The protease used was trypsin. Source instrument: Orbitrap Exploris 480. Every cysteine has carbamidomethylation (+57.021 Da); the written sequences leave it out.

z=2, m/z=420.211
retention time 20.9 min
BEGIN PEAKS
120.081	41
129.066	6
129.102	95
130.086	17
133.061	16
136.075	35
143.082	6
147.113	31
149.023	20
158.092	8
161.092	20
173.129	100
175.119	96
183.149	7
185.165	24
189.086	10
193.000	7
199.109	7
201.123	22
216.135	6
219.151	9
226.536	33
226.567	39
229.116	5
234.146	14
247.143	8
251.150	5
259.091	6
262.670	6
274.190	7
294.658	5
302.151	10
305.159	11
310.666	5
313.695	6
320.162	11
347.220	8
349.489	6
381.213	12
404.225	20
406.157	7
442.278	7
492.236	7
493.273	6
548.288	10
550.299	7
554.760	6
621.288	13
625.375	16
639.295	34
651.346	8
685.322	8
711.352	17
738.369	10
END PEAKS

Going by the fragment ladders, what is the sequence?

Precursor neutral mass is 838.407 Da (m/z 420.211, charge state 2+).

y series (read from the C-terminus; start 19.018, water plus a proton):
y1 147.113: +128.095 = K
y2 234.146: +87.033 = S
y3 381.213: +147.067 = F
y5 639.295: +258.082 = tentatively E + E
y6 738.369: +99.074 = V
Mass difference, last y ion to MH+: 101.05 = T

These steps get as far as TV[gap 258.082]FSK, leaving the gaps open.

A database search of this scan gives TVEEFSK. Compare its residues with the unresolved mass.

The gap of 258.082 is EE, calculated 258.085.
The peptide's calculated mass is 838.407 Da.

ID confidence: 0.95
Peak assignments: {"147.113": "y1", "234.146": "y2", "381.213": "y3", "639.295": "y5", "738.369": "y6", "201.123": "b2", "129.102": "y1-H2O", "130.086": "y1-NH3", "216.135": "y2-H2O", "621.288": "y5-H2O", "173.129": "a2", "120.081": "immonium F"}